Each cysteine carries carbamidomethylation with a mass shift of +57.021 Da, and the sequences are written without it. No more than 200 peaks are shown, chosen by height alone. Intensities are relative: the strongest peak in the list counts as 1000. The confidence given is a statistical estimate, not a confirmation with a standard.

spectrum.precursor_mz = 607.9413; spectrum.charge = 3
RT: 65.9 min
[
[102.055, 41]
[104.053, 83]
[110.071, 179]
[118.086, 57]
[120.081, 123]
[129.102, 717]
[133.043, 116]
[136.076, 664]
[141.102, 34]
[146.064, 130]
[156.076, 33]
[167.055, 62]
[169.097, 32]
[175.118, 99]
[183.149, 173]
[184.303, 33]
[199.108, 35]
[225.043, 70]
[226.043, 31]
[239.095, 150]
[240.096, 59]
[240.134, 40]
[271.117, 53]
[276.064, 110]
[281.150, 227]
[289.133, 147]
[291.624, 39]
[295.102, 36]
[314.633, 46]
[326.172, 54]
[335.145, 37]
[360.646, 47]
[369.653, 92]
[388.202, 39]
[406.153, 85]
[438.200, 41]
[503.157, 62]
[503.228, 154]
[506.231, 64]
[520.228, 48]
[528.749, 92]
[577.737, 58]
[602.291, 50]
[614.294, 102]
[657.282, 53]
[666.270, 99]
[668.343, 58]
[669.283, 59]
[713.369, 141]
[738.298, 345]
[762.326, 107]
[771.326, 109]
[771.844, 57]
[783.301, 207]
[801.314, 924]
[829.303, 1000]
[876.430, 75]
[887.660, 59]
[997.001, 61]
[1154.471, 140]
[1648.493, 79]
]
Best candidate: [Acetyl]-MHRDSCPLDCKVYV
Match confidence: very high
Not ruled out: -
PTMs: acetylation on the N-terminus | Formula: C76H120N22O24S3 | Theoretical neutral mass: 1820.8008 Da | Precursor error: +0.7 ppm | Share of listed intensity explained: 56% | Bonds covered: 7 of 13 | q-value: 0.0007 | Organism: Mus musculus | Residues the ladder does not order: M1-D4, P7-L8, C10-V12
Labelled peaks:
829.303,b6
801.314,a6
136.076,immonium Y
281.150,y2
110.071,immonium H
503.228,internal DCKV
713.369,internal PLDCKV
1154.471,b9
146.064,a1
133.043,immonium C(cam)
771.326,b12++
762.326,b12-H2O++
614.294,internal PLDCK
406.153,b6-H2O++
104.053,immonium M
669.283,b5
577.737,b9++
668.343,y5
118.086,y1
326.172,internal PLD
520.228,b8++
291.624,b4++
388.202,internal CKV
335.145,b5++

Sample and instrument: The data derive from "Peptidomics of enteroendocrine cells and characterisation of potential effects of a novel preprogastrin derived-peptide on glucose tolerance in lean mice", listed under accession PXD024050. Sample source (organism): Mus musculus. Enzyme: none (no digestion step). Note that the instrument was Q Exactive.